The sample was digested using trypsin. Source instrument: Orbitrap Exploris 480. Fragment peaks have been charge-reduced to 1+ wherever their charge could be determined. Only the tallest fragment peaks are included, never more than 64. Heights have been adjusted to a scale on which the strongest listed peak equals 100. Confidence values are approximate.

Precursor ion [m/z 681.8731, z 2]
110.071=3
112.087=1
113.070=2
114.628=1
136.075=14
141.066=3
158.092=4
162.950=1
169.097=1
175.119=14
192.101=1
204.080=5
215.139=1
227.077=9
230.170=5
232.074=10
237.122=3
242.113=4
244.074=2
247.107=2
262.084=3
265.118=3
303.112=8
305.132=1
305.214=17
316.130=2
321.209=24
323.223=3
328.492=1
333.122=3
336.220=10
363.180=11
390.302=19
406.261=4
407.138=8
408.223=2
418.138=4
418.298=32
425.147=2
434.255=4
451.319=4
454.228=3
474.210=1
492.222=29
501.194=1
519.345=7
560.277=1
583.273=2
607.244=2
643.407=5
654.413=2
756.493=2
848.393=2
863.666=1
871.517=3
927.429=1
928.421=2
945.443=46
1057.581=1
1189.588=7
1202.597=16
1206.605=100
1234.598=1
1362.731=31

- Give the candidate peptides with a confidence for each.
  (tmtpro)-IPAGIDEGMR
Estimated probability: 99%

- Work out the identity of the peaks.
  112.09 = imm(R-NH3) | 158.09 = y1-NH3 | 175.12 = y1 | 305.21 = whole tag | 363.18 = y3 | 390.30 = a1 | 418.30 = b1 | 454.23 = int. PAGID | 474.21 = y4-H2O | 492.22 = y4 | 583.27 = int. PAGIDE | 607.24 = y5 | 643.41 = b4 | 756.49 = b5 | 848.39 = y8 | 871.52 = b6 | 927.43 = y9-H2O | 928.42 = y9-NH3 | 945.44 = y9 | 1057.58 = b8 | 1362.73 = parent